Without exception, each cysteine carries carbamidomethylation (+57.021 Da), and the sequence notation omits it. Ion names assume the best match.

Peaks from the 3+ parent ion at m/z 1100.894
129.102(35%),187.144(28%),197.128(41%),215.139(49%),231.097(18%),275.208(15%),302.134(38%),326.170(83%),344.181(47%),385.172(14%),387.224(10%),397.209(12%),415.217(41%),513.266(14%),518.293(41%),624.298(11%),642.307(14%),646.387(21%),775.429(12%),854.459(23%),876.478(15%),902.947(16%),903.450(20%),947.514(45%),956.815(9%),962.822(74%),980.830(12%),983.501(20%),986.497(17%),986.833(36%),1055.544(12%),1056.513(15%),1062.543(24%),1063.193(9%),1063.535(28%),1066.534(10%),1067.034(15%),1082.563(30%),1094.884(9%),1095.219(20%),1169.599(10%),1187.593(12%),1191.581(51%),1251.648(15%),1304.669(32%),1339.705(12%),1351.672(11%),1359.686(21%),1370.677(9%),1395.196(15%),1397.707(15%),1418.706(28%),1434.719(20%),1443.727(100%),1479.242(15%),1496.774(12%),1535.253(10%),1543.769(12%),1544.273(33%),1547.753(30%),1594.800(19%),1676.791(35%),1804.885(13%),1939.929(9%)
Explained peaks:
y1-H2O	129.102
a2	187.144
b2-H2O	197.128
b2	215.139
int TE	231.097
y2	275.208
int TEA	302.134
b3-H2O	326.170
b3	344.181
int PASE	385.172
y3-NH3	387.224
b4-H2O	397.209
b4	415.217
int PASEK	513.266
y5	518.293
int PASEKE	642.307
y6	646.387
y7	775.429
y8	876.478
y16^2+	902.947
y16^2+ isotope	903.450
y9	947.514
y27^3+	986.497
y27^3+ isotope	986.833
b19^2+	1055.544
b10	1056.513
y10	1062.543
y29^3+	1063.193
y29^3+ isotope	1063.535
y19^2+	1066.534
y19^2+ isotope	1067.034
p-H2O^3+	1094.884
p-NH3^3+	1095.219
b11	1169.599
y21^2+	1187.593
y11	1191.581
y22^2+	1251.648
y12	1304.669
y24^2+	1359.686
y25^2+	1395.196
b13	1397.707
y13	1418.706
y26-H2O^2+	1434.719
y26^2+	1443.727
y27^2+	1479.242
b14	1496.774
y28-NH3^2+	1535.253
y28^2+	1543.769
y28^2+ isotope	1544.273
y14	1547.753
y15	1676.791
y16	1804.885
Shortlist:
  ITEAPASEKEIVEVKEENIEDATEKGGEKK (0.99)
PTMs: none; Theoretical neutral mass: 3299.6620 Da; Protein: High mobility group nucleosome-binding domain-containing protein 5 (HMGN5, P82970); Protein's organism: Homo sapiens; Neutral mass: 3299.660 Da; Order not fixed by the main ion series: S7-E8, V12-E13, G26-E28

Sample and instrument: The sample comes from Homo sapiens. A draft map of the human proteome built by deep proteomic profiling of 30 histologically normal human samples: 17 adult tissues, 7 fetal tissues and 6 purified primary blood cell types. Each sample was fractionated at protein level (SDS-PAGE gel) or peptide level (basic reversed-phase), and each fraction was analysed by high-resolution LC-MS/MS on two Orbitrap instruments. Experimental condition: clinical group: histologically normal; time: fetal; material: testis; extract: basic reversed-phase peptide fractionation; method: basic reversed-phase fractionation, LTQ Orbitrap Elite; fraction: 07. Digestion enzyme: trypsin. Fragmentation by HCD.